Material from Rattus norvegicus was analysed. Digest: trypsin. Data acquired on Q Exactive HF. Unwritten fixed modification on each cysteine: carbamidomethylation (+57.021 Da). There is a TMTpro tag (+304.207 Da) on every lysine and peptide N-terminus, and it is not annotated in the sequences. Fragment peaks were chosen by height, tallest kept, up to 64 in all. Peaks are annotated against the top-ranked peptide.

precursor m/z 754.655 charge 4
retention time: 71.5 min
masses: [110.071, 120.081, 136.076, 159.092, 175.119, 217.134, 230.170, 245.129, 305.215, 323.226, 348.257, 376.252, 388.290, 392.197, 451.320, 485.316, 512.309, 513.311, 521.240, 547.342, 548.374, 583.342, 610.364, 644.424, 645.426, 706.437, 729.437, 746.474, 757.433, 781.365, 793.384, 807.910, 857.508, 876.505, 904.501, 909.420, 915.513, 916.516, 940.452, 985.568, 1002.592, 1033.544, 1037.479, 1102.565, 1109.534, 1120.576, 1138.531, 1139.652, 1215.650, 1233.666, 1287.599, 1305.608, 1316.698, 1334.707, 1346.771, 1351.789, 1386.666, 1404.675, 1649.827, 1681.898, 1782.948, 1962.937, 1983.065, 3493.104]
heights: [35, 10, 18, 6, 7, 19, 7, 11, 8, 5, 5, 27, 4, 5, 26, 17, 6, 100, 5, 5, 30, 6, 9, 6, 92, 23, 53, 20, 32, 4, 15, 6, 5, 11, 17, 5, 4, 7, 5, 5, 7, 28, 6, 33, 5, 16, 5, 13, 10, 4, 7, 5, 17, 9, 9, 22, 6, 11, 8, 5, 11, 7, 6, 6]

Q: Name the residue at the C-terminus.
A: K (lysine).

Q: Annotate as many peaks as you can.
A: {"immonium H": 110.071, "immonium F": 120.081, "immonium W": 159.092, "int PF-CO": 217.134, "int PF": 245.129, "tag ion": 305.215, "a1": 348.257, "b1": 376.252, "int PFF": 392.197, "y1": 451.320, "a2": 485.316, "b2": 513.311, "int PFFE": 521.240, "y2": 548.374, "b3": 610.364, "y3": 645.426, "a4": 729.437, "y4": 746.474, "b4": 757.433, "y5-NH3": 857.508, "a5": 876.505, "b5": 904.501, "y6-NH3": 985.568, "y6": 1002.592, "b6": 1033.544, "b7-H2O": 1102.565, "b7": 1120.576, "y7": 1139.652, "b8-H2O": 1215.650, "b8": 1233.666, "b9-H2O": 1316.698, "b9": 1334.707, "b11": 1649.827, "y11": 1681.898, "y12": 1782.948, "y14": 1983.065}

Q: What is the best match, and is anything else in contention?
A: AHPFFESITWENLHQQTPPK (prob. 0.99)

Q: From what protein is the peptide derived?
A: 3-phosphoinositide-dependent protein kinase 1 (Pdpk1, O55173), residues 341 to 360.